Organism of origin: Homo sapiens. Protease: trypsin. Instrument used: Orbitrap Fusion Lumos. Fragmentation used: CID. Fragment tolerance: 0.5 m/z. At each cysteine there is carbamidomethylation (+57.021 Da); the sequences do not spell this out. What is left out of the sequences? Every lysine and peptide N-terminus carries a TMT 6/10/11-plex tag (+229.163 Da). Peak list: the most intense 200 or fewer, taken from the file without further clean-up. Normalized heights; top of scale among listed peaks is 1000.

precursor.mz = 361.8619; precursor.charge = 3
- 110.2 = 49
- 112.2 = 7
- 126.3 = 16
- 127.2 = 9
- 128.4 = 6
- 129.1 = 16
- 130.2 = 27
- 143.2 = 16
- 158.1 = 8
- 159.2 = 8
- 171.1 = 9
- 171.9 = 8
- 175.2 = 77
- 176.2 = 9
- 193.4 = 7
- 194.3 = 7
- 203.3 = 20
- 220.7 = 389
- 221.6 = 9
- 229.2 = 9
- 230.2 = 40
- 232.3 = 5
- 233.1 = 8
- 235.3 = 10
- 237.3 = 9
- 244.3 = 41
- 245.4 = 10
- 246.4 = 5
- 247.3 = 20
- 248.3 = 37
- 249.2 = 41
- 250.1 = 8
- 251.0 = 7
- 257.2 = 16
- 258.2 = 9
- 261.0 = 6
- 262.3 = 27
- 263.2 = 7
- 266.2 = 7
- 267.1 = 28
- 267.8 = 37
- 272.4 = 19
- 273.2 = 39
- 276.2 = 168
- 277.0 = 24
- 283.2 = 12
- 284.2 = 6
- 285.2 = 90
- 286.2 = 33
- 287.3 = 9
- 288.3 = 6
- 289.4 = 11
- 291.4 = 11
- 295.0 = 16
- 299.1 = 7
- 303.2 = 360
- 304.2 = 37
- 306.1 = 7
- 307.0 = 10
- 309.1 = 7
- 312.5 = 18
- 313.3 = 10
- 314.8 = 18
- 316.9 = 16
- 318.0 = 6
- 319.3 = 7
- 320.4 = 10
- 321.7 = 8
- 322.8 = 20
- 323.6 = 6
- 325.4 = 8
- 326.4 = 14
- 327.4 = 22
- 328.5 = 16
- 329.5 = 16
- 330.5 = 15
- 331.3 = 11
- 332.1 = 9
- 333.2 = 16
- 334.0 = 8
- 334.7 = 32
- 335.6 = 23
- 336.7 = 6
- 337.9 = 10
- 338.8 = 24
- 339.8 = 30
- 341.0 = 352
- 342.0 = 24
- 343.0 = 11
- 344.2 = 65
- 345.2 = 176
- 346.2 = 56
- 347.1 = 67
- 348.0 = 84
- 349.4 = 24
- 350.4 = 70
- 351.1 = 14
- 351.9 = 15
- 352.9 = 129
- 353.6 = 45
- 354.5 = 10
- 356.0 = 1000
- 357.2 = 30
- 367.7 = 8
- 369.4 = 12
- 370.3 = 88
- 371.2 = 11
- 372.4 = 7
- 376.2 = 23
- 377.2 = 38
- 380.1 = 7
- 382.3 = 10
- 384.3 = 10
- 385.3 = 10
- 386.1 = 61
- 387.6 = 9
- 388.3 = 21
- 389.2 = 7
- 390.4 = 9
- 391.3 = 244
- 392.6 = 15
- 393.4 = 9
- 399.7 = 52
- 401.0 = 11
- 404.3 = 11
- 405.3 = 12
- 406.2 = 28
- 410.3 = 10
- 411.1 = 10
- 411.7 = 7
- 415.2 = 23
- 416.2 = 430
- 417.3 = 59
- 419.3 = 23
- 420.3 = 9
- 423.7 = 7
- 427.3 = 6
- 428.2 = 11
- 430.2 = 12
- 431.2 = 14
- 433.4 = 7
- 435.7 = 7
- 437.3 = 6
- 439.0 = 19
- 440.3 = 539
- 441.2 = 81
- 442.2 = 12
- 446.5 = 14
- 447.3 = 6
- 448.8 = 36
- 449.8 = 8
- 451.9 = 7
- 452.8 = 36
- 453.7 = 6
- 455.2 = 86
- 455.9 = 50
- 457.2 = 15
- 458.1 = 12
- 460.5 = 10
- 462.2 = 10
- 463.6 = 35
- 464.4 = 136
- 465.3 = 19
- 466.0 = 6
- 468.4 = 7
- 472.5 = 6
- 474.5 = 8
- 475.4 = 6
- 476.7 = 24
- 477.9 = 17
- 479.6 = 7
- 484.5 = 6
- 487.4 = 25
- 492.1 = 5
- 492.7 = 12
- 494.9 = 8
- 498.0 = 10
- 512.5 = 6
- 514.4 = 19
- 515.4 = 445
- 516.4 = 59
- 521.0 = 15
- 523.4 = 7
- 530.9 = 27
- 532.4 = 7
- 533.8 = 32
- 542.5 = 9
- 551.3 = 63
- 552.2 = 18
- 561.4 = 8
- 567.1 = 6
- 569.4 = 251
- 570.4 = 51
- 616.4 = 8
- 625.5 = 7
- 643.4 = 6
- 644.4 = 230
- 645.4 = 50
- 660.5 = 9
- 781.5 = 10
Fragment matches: 110.2 -> Imm-H | 175.2 -> y1 | 220.7 -> y3 2+ | 276.2 -> y4-H2O 2+ | 285.2 -> y4 2+ or y2-H2O | 303.2 -> y2 | 334.7 -> y5 2+ | 345.2 -> b1 | 356.0 -> prec-H2O 3+ | 370.3 -> y6 2+ | 391.3 -> b5 2+ | 416.2 -> b2 | 417.3 -> b2 iso1 | 440.3 -> y3 | 441.2 -> y3 iso1 | 455.2 -> b6 2+ | 515.4 -> b3 | 516.4 -> b3 iso1 | 569.4 -> y4 | 570.4 -> y4 iso1 | 644.4 -> b4 | 645.4 -> b4 iso1
Putative IDs: {"DAVEHQR": "99%"}
Monoisotopic mass: 1082.5672 Da
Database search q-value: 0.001
From protein: Kinectin (KTN1, Q86UP2)
Location: 1020-1026
Organism: Homo sapiens
Precursor neutral mass: 1082.564 Da
Order not fixed by the main ion series: none